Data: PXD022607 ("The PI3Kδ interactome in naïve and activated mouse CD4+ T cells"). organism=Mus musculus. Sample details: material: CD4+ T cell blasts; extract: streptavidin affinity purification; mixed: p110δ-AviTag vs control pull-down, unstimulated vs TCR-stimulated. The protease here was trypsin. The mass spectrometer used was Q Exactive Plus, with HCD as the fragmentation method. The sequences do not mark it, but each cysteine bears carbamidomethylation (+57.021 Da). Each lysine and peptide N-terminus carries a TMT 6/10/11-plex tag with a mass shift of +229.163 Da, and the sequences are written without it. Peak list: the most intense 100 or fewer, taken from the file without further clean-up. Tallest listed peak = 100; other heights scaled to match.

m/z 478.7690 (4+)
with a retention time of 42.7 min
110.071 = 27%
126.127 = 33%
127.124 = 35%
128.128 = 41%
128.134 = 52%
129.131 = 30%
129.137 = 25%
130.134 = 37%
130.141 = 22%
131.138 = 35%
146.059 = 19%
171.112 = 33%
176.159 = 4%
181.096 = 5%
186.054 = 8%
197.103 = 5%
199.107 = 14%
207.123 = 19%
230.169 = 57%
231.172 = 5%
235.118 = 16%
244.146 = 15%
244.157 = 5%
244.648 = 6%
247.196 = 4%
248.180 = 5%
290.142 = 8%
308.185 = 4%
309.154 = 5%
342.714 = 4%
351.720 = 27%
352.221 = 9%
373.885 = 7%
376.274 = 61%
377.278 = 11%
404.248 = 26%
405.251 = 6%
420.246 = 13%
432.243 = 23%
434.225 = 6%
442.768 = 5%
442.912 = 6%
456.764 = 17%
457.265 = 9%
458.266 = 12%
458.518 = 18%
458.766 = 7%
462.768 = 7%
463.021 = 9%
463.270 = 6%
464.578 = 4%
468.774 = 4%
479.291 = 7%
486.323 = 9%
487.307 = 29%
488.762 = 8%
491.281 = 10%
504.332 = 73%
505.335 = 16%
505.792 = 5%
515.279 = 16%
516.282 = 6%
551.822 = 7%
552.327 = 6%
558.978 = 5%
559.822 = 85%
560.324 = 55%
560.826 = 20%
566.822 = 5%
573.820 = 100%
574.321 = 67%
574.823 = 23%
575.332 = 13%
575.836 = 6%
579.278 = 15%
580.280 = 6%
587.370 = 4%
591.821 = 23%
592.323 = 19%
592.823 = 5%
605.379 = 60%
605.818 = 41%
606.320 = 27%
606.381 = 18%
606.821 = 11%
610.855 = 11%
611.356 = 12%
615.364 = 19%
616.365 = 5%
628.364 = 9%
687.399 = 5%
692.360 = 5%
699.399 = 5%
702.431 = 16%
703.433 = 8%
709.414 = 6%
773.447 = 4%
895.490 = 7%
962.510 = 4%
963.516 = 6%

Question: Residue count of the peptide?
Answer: 12 amino acid residues.

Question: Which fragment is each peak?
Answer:
y1 +K	376.274
y2 +Q	504.332
y3 +T	605.379
y4 +P	702.431
y4^2+	351.720
y5^2+ +H	420.246
y6^2+ +P	468.774
y8^2+ +GR	575.332
y9^2+ +A	610.855
b1 +W[+15.9949]	432.243
b2 +M[+15.9949]	579.278
b3 +L	692.360
b6^2+ +AGR	488.762
b8^2+ +PH	605.818
y2-18	486.323
y2-17	487.307
y2-17^2+	244.157
y3-18	587.370
y4-18^2+	342.714
y8-17^2+	566.822
b2-64	515.279
b3-64	628.364
b4-64	699.399
a1	404.248
precursor-64^4+	462.768
immonium H	110.071
intact tag	230.169
tag reporter	126.127
tag reporter	127.124
tag reporter	128.128
tag reporter	128.134
tag reporter	129.131
tag reporter	129.137
tag reporter	130.134
tag reporter	130.141
tag reporter	131.138
intact tag M+1	231.172
y4^2+ M+1	352.221
y1 M+1	377.278
a1 M+1	405.251
precursor-64^4+ M+1	463.021
precursor-64^4+ M+2	463.270
y2 M+1	505.335
b2-64 M+1	516.282
y8^2+ M+1	575.836
b2 M+1	580.280
b8^2+ M+1	606.320
y3 M+1	606.381
b8^2+ M+2	606.821
y9^2+ M+1	611.356
y4 M+1	703.433

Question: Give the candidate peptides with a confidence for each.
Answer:
- W[+15.9949]M[+15.9949]LAGRPHPTQK	0.90

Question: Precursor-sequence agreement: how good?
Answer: -4.5 ppm, based on a calculated m/z of 478.7711.

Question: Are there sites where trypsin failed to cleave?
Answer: There are none.

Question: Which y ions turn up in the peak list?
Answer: y1, y2, y3, y4, y5, y6, y8 and y9.